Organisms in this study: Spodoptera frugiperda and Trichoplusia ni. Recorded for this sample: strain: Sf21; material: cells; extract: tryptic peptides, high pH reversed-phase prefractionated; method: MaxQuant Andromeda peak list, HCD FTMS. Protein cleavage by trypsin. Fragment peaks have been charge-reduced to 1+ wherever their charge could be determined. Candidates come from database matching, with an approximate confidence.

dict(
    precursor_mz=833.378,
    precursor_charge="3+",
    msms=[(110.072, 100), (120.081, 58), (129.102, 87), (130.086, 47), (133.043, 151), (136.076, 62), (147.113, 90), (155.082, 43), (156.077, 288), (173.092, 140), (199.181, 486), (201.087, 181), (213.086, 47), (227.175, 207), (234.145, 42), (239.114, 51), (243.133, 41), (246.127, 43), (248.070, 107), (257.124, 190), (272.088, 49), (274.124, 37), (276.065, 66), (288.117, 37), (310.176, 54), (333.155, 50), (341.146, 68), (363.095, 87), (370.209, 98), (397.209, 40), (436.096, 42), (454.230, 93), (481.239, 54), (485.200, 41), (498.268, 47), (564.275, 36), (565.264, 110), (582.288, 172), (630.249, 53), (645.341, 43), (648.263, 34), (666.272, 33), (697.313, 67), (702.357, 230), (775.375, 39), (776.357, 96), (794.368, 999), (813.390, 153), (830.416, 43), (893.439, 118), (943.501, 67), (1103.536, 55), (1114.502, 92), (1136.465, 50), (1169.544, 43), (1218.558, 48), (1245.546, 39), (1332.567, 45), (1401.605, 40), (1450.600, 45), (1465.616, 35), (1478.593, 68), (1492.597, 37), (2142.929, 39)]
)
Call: LLEDEQDRDMSC(+57.02)LVPDQGSYK 99%
Mods: carbamidomethylation on C12 | Formula: C103H164N28O40S2 | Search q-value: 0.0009 | Neutral mass: 2497.112 Da | Order taken from the database: E3-D9
Ion assignments: y1-H2O = 129.102, y1-NH3 = 130.086, imm(C(cam)) = 133.043, imm(Y) = 136.076, y1 = 147.113, a2 = 199.181, int PD = 213.086, b2 = 227.175, int LE = 243.133, int C(+57.02)L-CO = 246.127, int SC(+57.02) = 248.070, int C(+57.02)L = 274.124, y2 = 310.176, int PDQ = 341.146, y3 = 397.209, y4 = 454.230, int PDQGS = 485.200, y5-H2O = 564.275, y5-NH3 = 565.264, y5 = 582.288, int PDQGSY = 648.263, y6 = 697.313, y7-H2O = 776.357, y7 = 794.368, y8 = 893.439, b9 = 1114.502, b10 = 1245.546, b11 = 1332.567, b12 = 1492.597